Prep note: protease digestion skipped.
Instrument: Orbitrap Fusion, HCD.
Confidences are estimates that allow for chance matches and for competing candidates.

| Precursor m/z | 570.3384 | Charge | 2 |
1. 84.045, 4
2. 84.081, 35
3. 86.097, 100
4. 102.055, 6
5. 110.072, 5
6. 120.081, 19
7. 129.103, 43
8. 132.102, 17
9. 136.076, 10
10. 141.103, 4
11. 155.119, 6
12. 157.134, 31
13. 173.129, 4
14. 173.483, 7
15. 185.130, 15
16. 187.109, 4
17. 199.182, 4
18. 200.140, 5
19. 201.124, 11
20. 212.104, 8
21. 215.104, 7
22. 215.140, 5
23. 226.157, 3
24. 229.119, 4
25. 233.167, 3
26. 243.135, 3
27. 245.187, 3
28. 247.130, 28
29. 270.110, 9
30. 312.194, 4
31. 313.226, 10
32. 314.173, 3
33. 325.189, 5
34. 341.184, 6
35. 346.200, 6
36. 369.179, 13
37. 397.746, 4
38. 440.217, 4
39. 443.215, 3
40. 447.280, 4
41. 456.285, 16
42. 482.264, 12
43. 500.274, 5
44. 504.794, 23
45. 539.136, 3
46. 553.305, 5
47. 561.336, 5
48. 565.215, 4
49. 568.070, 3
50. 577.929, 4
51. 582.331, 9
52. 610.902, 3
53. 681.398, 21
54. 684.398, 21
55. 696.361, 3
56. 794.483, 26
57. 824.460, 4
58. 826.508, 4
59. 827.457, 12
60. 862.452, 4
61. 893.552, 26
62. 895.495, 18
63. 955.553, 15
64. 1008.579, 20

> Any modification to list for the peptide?
No, none.

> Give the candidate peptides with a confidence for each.
KIAPGDVIVDI [99%]

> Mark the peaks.
  84.081 imm(K-NH3)
  86.097 imm(L/I)
  132.102 y(1)
  187.109 int. DV-CO
  215.104 int. DV
  229.119 y(2)-H2O
  247.130 y(2)
  270.110 int. PGD
  313.226 b(3)
  346.200 y(3)
  369.179 int. PGDV
  397.746 b(8)++
  447.280 b(9)++
  482.264 int. PGDVI
  504.794 b(10)++
  561.336 precursor-H2O++
  582.331 b(6)
  681.398 b(7)
  794.483 b(8)
  827.457 y(8)
  893.552 b(9)
  1008.579 b(10)
Apparently also in the isolation window: ALEEKIPNIL (2+), giving b(2) 185.130, y(2) 245.187, b(3) 314.173, b(4) 443.215, y(4) 456.285, b(6) 684.398, y(7) 826.508, b(8) 895.495, y(8) 955.553